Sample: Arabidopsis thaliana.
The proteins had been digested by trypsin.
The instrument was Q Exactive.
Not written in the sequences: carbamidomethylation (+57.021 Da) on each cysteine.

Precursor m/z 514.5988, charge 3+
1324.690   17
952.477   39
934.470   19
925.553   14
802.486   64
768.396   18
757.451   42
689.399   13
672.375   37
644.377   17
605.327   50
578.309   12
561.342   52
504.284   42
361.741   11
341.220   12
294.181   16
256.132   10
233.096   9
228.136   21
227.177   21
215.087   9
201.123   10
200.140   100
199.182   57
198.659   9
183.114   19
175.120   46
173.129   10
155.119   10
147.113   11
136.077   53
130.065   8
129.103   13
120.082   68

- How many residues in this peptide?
  Length: 13 residues.

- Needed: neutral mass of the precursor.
  1540.775 Da, the result of (m/z minus 1.00728) times 3.

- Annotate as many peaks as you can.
  175.120 = y(1), 504.284 = y(4), 605.327 = y(5), 768.396 = y(6), 952.477 = y(8), 227.177 = b(2), 934.470 = y(8)-H2O, 199.182 = a(2), 136.077 = Y immonium

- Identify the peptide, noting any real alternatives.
  IIMTMPSYTSLER
Certainty: 0.99
Alternatives: none in contention

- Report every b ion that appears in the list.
  b2.

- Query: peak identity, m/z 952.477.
  m/z 952.477 = y(8); the last 8 residues (PSYTSLER), charge 1+.

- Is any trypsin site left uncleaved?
  Zero.

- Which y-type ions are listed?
  y1, y4, y5, y6 and y8.